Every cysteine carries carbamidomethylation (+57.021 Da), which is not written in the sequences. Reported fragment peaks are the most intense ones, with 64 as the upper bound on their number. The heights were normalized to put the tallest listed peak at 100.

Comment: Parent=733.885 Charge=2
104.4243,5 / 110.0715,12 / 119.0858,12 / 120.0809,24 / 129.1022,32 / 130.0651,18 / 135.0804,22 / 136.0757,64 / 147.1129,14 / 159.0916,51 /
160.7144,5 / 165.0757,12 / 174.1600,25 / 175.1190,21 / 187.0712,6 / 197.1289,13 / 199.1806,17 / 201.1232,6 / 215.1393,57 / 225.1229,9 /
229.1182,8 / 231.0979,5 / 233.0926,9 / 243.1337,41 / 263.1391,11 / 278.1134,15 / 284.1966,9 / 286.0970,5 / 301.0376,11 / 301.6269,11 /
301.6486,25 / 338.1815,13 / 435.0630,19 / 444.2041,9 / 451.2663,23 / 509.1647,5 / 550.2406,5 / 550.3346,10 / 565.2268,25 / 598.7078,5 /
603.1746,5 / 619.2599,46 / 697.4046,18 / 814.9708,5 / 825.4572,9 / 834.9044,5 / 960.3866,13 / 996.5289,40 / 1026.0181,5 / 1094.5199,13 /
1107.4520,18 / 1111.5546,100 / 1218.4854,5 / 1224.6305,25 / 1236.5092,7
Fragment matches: 175.1190 = y1, 338.1815 = y2, 451.2663 = y3, 550.3346 = y4, 697.4046 = y5, 825.4572 = y6, 996.5289 = y8, 1111.5546 = y9, 1224.6305 = y10, 243.1337 = b2, 1094.5199 = y9-NH3, 225.1229 = b2-H2O, 215.1393 = a2, 201.1232 = ID-CO internal, 229.1182 = ID internal, 120.0809 = imm(F), 136.0757 = imm(Y)
Putative peptide: ELIDGNQFVLYR
Conf.: 0.99
Close rivals: none
Bonds covered: 9 of 11
From protein: T-kininogen 1 isoform X1 (kng1.S, A0A8J1KTU5)
Protein positions: 45-56
Taxon: Xenopus laevis
Precursor neutral mass: 1465.755 Da

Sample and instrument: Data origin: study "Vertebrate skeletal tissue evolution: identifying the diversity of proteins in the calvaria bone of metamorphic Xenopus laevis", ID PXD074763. Material from Xenopus laevis was analysed. Conditions of this sample: material: calvaria bone (frontoparietal); time: stage NF60 (metamorphic tadpole). Enzyme used for proteolysis: trypsin. Data acquired on Q Exactive HF-X. Charge deconvolution was applied to those fragments whose charge was readable.